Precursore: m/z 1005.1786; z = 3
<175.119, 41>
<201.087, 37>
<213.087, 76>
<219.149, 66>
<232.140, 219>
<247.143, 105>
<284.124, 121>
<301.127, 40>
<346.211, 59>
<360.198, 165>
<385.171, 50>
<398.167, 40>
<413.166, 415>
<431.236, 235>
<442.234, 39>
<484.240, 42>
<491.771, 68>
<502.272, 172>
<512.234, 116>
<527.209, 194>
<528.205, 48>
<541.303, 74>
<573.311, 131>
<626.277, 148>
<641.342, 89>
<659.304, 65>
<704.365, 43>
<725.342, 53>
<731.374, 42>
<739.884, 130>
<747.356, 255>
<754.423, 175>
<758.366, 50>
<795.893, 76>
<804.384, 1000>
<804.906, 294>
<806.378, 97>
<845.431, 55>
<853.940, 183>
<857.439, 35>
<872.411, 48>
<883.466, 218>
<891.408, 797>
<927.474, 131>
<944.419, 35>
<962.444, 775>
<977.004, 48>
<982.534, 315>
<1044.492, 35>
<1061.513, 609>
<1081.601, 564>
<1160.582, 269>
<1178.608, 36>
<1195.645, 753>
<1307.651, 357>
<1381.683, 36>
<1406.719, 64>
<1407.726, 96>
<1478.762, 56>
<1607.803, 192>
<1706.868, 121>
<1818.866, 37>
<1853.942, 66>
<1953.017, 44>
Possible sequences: {"HYLGGLIEVVNPDAEVFVVASGC[Propionamide]AAAQGR": "90%"}
Mods: propionamide on C23 | Molecular formula: C133H209N37O41S | Backbone bonds with an ion: 23 of 28 | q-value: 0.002 | Source protein: Ferredoxin oxidoreductase alpha subunit (forA2, O67229) | Protein positions: 262-290 | Organism: Aquifex aeolicus | Precursor neutral mass: 3012.514 Da | Order taken from the database: H1-Y2, L3-L6, P12-D13
Peak assignments: 175.119 y1, 232.140 y2, 360.198 y3, 431.236 y4, 502.272 y5, 573.311 y6, 747.356 y7, 804.384 y8, 891.408 y9, 962.444 y10, 1061.513 y11, 1160.582 y12, 1307.651 y13, 1406.719 y14, 1818.866 y18, 301.127 b2, 641.342 b6, 754.423 b7, 883.466 b8, 442.234 b8++, 982.534 b9, 491.771 b9++, 1081.601 b10, 541.303 b10++, 1195.645 b11, 1407.726 b13, 704.365 b13++, 1478.762 b14, 739.884 b14++, 1607.803 b15, 1706.868 b16, 853.940 b16++, 1853.942 b17, 927.474 b17++, 1953.017 b18, 977.004 b18++, 1044.492 y11-NH3, 1178.608 b11-NH3, 731.374 b14-NH3++, 795.893 b15-NH3++, 845.431 b16-NH3++, 201.087 int(AE), 213.087 int(PD), 219.149 int(VF-CO), 247.143 int(VF), 284.124 int(PDA), 346.211 int(VFV), 398.167 int(NPDA), 413.166 int(PDAE), 512.234 int(PDAEV), 659.304 int(PDAEVF)

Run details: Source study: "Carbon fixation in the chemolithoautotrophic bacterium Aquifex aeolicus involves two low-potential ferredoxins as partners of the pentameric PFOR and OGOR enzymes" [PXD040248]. The biological material was derived from Aquifex aeolicus. Sample conditions: strain: VF5; material: cells; medium: SME mineral medium with H2/CO2 and thiosulfate; time: late exponential phase; extract: soluble fraction. The proteins were cleaved with trypsin. Acquired on Q Exactive with HCD.